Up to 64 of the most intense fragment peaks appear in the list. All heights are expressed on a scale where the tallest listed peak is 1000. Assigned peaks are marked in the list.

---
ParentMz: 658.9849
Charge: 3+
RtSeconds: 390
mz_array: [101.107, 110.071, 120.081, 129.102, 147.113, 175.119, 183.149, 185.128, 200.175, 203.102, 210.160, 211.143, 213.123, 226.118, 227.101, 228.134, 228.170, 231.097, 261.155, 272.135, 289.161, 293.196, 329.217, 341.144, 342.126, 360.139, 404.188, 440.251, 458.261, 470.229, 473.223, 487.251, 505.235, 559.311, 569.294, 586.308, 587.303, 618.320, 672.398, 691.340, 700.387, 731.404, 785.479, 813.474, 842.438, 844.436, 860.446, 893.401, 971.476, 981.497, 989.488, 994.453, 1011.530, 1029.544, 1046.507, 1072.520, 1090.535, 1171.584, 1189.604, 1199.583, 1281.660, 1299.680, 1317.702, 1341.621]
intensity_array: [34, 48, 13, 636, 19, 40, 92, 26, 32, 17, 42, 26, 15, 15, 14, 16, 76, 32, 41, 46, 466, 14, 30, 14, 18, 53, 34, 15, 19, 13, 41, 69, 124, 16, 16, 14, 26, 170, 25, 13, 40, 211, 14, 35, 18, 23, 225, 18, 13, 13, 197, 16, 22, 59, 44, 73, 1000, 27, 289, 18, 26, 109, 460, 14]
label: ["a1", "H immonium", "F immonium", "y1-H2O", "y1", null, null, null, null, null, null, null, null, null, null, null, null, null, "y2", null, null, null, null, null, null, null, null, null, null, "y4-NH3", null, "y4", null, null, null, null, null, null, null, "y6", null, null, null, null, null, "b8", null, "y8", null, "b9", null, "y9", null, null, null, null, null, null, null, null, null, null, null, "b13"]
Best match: KEGTSVLEHTSDGFPENK
Conf.: 0.90
Next best: none
Modifications: none; Molecular formula: C84H131N23O32; Calculated monoisotopic mass: 1973.9330 Da; Precursor mass error: -0.1 ppm; Share of listed intensity explained: 18%; Neutral mass: 1973.933 Da

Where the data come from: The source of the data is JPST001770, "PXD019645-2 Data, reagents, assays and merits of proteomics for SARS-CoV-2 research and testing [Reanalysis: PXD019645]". The sample was digested using trypsin. MS used: Orbitrap Fusion Lumos.